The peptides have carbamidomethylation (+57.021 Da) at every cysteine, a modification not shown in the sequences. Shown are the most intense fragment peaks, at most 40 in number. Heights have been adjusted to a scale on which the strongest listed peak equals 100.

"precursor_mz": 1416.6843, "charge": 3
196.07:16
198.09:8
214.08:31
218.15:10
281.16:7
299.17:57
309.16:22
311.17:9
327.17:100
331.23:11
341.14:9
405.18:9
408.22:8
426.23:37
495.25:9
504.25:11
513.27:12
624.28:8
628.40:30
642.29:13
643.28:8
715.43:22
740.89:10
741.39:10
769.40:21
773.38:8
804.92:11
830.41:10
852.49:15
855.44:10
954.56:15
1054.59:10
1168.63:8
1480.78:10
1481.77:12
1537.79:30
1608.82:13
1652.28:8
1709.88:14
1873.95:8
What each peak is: {"218.15": "y2", "331.23": "y3", "628.40": "y6", "715.43": "y7", "852.49": "y8", "1054.59": "y10", "1168.63": "y11", "1480.78": "y14", "740.89": "y14²⁺", "1537.79": "y15", "769.40": "y15²⁺", "1608.82": "y16", "804.92": "y16²⁺", "1709.88": "y17", "855.44": "y17²⁺", "214.08": "b2", "327.17": "b3", "426.23": "b4", "513.27": "b5", "773.38": "b7", "830.41": "b8", "196.07": "b2-H2O", "309.16": "b3-H2O", "408.22": "b4-H2O", "495.25": "b5-H2O", "642.29": "b6-H2O", "299.17": "a3", "405.18": "int SM(+15.99)LG", "741.39": "y14²⁺ isotope", "1481.77": "y14 isotope"}
Peptide candidates:
1. (+42.01)-NGLVSM(+15.99)LGVTNGNLNQSNEEVFYTAGPNTNTTHSPSILAK, weak

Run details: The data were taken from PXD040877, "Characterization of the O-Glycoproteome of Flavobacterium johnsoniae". The sample was obtained from Flavobacterium johnsoniae UW101. Sample details: strain: UW101; extract: SDS-PAGE gel bands, trypsin digest. Digestion protease: trypsin. Acquisition instrument: Orbitrap Fusion Lumos.